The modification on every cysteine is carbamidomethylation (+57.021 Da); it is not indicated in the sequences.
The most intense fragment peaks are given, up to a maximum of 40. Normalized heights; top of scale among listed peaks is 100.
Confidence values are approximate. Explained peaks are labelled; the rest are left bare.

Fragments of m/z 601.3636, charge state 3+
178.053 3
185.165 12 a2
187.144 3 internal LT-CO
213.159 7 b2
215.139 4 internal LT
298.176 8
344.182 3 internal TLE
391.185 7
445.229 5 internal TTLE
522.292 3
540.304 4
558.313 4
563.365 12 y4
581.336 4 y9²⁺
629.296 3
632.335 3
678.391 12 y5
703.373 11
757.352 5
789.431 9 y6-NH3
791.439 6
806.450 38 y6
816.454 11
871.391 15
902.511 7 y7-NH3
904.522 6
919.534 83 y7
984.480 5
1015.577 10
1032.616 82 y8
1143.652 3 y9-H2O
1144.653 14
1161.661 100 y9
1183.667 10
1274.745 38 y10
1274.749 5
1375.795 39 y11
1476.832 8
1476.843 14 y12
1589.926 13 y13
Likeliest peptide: IVLTTLEIIQDRIFK - 0.99
Mods: none
Calculated monoisotopic mass: 1801.0713 Da
Explained intensity: 78%
Cleavages seen: 10 of 14
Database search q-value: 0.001
Organism: Homo sapiens
Measured neutral mass: 1801.069 Da
Order not shown by the fragments: I1-V2, R12-K15

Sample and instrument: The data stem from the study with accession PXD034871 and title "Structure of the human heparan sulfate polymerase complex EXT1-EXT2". The sample originates from Homo sapiens. Sample details: strain: FreeStyle 293-F; material: purified recombinant protein complex (EXT1-EXT2); genotype: co-expression of N-terminally truncated EXT1 and EXT2 (His-tagged, secreted); extract: in-gel trypsin digest. Proteolysis: trypsin. MS/MS acquired on Q Exactive.